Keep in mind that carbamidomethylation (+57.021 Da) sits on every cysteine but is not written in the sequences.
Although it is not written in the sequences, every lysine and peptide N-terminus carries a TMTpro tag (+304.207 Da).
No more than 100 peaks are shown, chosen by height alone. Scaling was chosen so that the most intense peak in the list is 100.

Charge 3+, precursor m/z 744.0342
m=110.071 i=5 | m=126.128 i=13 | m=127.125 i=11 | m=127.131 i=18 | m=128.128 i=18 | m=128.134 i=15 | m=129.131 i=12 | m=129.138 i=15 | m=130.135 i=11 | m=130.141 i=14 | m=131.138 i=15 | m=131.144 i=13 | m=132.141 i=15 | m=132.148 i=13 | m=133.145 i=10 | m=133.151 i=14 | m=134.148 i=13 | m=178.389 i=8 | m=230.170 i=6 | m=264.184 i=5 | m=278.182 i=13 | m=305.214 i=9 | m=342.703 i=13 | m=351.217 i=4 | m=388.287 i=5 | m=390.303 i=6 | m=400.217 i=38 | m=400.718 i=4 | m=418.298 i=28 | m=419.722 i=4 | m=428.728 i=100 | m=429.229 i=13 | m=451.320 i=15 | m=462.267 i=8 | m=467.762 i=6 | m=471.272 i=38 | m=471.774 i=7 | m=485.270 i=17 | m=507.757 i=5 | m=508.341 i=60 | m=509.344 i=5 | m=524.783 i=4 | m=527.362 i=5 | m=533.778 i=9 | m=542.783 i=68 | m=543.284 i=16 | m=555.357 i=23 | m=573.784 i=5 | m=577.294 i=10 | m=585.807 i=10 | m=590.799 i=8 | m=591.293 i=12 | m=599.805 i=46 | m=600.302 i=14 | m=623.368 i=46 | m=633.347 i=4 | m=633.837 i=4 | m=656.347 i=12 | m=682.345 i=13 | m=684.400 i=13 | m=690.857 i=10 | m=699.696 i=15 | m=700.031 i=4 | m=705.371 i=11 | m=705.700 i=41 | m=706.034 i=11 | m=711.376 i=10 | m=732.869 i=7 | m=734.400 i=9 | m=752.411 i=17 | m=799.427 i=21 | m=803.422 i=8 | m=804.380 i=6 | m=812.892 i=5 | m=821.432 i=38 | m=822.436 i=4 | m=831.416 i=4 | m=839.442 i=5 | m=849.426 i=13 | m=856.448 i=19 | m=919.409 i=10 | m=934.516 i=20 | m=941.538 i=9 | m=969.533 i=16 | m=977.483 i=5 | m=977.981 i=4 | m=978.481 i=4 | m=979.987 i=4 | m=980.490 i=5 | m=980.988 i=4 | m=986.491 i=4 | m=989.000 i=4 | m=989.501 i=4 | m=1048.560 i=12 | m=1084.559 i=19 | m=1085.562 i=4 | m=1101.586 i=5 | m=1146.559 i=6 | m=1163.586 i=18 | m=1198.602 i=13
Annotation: 428.728 is b5 2+, 542.783 is b7 2+, 508.341 is y2, 599.805 is b8 2+, 623.368 is y3, 400.217 is b4 2+, 821.432 is y5-H3PO4, 418.298 is b1, 555.357 is b2, 799.427 is b4, 934.516 is y6-H3PO4, 856.448 is b5, 1084.559 is b7, 128.128 is reporter, 127.131 is reporter, 1163.586 is y8-H3PO4, 752.411 is y4, 485.270 is b6 2+, 543.284 is b7 2+ isotope, 969.533 is b6, 131.138 is reporter, 451.320 is y1, 132.141 is reporter, 129.138 is reporter, 128.134 is reporter, 130.141 is reporter, 600.302 is b8 2+ isotope, 133.151 is reporter, 126.128 is reporter, 132.148 is reporter, 429.229 is b5 2+ isotope, 684.400 is b3, 342.703 is b3 2+, 1198.602 is b8, 278.182 is b2 2+, 134.148 is reporter, 131.144 is reporter, 591.293 is b8-NH3 2+, 129.131 is reporter, 656.347 is b9 2+, 1048.560 is y7-H3PO4, 127.125 is reporter, 130.135 is reporter, 133.145 is reporter, 919.409 is y5, 690.857 is b10-H3PO4 2+, 711.376 is prec-H3PO4 3+, 305.214 is tag ion, 533.778 is b7-H2O 2+, 734.400 is y4-H2O, 941.538 is a6, 590.799 is b8-H2O 2+, 390.303 is a1, 467.762 is y6-H3PO4 2+, 812.892 is b12-H3PO4 2+, 110.071 is imm. H, 527.362 is a2, 509.344 is y2 isotope, 524.783 is y7-H3PO4 2+, 400.718 is b4 2+ isotope, 822.436 is y5-H3PO4 isotope, 1085.562 is b7 isotope, 419.722 is b5-H2O 2+
Best hit: LHEDGIDNLS(+79.97)EDGK
Match probability: 99%
Monoisotopic mass: 2229.0812 Da
Mass error: -0.2 ppm
Share of listed intensity explained: 78%
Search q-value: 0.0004
Protein's organism: Mus musculus

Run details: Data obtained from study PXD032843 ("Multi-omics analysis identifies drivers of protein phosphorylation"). Sample species: Mus musculus. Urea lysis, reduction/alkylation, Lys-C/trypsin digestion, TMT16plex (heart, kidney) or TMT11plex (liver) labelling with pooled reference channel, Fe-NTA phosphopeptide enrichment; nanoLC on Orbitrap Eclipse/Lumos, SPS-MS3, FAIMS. Sample details: strain: Collaborative Cross strains (mixed in multiplex); material: kidney; treatment: fasted 6 hours; extract: Fe-NTA phosphopeptide enrichment; multiplexed samples: male and female mice of 58 Collaborative Cross strains plus pooled reference. enzyme=trypsin. Peptides were fragmented with HCD.